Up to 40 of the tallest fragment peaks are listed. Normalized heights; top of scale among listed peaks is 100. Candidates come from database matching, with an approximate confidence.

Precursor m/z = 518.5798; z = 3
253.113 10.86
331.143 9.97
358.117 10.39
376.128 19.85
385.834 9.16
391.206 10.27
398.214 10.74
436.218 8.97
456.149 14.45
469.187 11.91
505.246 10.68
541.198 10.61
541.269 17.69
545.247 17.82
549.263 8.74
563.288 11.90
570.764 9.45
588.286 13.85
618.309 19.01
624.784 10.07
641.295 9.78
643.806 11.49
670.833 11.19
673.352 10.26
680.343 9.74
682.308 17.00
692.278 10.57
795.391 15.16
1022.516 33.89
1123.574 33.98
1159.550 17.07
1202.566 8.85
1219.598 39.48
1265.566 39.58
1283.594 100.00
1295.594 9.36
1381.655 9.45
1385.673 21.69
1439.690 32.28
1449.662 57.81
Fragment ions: 398.214 [y3 +HNK]; 545.247 [y4 +M(+15.99)]; 682.308 [y5 +H]; 795.391 [y6 +I]; 1022.516 [y8 +NI]; 1123.574 [y9 +T]; 1283.594 [y10 +C(+57.02)]; 1439.690 [y12 +GV]; 505.246 [b9++]; 618.309 [y5-CH4SO]; 1219.598 [y10-CH4SO]; 358.117 [internal C(+57.02)TN-H2O]; 376.128 [internal C(+57.02)TN]
Sequences that fit:
  NGVC(+57.02)TNIIHM(+15.99)HNK	99%
Mods: carbamidomethylation on C4 and oxidation on M10
Chemical formula: C63H104N22O20S2
Mass error: -4.0 ppm
Bond coverage: 8 of 12
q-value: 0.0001
Source protein: ATP-binding cassette sub-family F member 2 (Abcf2, Q99LE6)
Protein positions: 294-306
Organism: Mus musculus
Observed mass: 1552.718 Da
Cleavage: one end was not made by the enzyme
Order not fixed by the main ion series: G2-V3, N6-I7, H11-K13

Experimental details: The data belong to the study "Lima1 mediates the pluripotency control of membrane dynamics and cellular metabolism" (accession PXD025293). The biological material was derived from Mus musculus. Recorded for this sample: treatment: proximity-dependent biotinylation of Lima1 interactors; extract: anti-biotin antibody enrichment of biotinylated peptides. Peptides were produced with trypsin as the protease. Mass spectrometer used: timsTOF Pro. Multiply charged fragments may be listed at their singly charged m/z, since the data were charge-deconvoluted.